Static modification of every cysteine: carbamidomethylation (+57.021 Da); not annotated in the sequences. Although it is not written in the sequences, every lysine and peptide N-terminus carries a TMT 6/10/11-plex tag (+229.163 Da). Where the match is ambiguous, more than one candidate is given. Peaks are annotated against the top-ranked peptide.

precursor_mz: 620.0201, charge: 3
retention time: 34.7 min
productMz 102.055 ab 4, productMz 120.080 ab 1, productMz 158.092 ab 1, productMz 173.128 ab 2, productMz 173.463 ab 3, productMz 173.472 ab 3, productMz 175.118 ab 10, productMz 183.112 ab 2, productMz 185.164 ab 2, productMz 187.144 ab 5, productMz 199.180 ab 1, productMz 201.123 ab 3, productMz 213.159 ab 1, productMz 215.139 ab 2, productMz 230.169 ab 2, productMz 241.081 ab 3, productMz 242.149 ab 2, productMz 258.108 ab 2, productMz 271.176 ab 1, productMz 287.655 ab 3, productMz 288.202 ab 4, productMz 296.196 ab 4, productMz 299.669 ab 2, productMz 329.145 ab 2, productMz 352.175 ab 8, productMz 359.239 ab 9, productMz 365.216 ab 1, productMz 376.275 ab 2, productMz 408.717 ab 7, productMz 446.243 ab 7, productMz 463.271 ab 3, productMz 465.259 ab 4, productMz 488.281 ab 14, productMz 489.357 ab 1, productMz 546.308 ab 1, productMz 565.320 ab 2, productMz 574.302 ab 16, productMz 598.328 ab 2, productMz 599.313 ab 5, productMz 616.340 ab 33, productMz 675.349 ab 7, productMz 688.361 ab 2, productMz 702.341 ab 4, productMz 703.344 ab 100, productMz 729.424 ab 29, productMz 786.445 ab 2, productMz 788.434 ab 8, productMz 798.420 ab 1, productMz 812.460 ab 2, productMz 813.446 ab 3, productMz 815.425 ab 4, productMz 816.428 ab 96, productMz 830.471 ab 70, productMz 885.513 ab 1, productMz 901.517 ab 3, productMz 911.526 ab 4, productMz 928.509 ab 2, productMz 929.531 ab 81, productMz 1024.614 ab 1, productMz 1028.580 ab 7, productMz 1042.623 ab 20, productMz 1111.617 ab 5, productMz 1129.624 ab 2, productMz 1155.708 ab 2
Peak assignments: y1 +R (175.118), y2 +L (288.202), y3 +A (359.239), y4 +E (488.281), y5 +Q (616.340), y6 +L (729.424), y6^2 (365.216), y7 +T (830.471), y9 +IV (1042.623), y10 +L (1155.708), b2 +SE (446.243), b3 +Q (574.302), b4 +E (703.344), b5 +L (816.428), b7 +IV (1028.580), b8 +T (1129.624), y1-NH3 (158.092), y2-NH3 (271.176), y5-H2O (598.328), y5-NH3 (599.313), y5-H2O^2 (299.669), y7-H2O (812.460), y7-NH3 (813.446), y8-H2O (911.526), y9-H2O (1024.614), b5-H2O (798.420), b8-H2O (1111.617), a3 (546.308), a4 (675.349), a5 (788.434), prec^2 (929.531), internal VT-CO (173.128), internal VT-H2O (183.112), internal IV-CO (185.164), internal TL-CO (187.144), internal VT (201.123), internal IV (213.159), internal TL (215.139), internal LQ (242.149), internal EQ (258.108), internal QEA (329.145), imm(E) (102.055), cleaved tag (230.169)
Candidates:
1) SEQELIVTLQEALR - 99%
Precursor mass error: -1.4 ppm
Intensity explained: 90%
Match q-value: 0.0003
From protein: CDP-diacylglycerol--glycerol-3-phosphate 3-phosphatidyltransferase (CTHT_0027700, G0S776)
Protein's organism: Chaetomium thermophilum
Measured neutral mass: 1857.038 Da
Stretches of unproven order: S1-E2, I6-V7

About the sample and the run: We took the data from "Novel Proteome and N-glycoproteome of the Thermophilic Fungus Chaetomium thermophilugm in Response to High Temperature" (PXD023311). Sample organism: Thermochaetoides thermophila. Peptides were produced with trypsin as the protease. Mass spectrometer: Q Exactive Plus. Fragmentation method: HCD.